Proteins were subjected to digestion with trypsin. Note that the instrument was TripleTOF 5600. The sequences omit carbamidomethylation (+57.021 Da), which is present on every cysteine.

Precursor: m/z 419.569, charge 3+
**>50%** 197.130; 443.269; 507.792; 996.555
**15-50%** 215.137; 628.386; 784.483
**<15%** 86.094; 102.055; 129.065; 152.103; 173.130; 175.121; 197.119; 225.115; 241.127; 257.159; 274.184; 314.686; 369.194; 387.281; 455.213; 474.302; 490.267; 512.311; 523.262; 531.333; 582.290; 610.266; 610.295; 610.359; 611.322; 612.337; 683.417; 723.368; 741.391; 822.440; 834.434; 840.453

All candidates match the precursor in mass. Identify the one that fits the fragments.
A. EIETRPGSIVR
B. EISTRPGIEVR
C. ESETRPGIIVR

The answer is A, EIETRPGSIVR. Ion types: b and y; matched: 9 for A, 4 for B and 2 for C.

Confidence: 99%
Peak annotations:
mz,ion
86.094,imm. L/I
102.055,a1
175.121,y1
215.137,a2
257.159,y2-NH3
274.184,y2
314.686,y6 2+
387.281,y3
443.269,y8 2+
455.213,b4-H2O
474.302,y4
507.792,y9 2+
531.333,y5
610.359,y6-H2O
611.322,b5-H2O
628.386,y6
784.483,y7
996.555,y9-H2O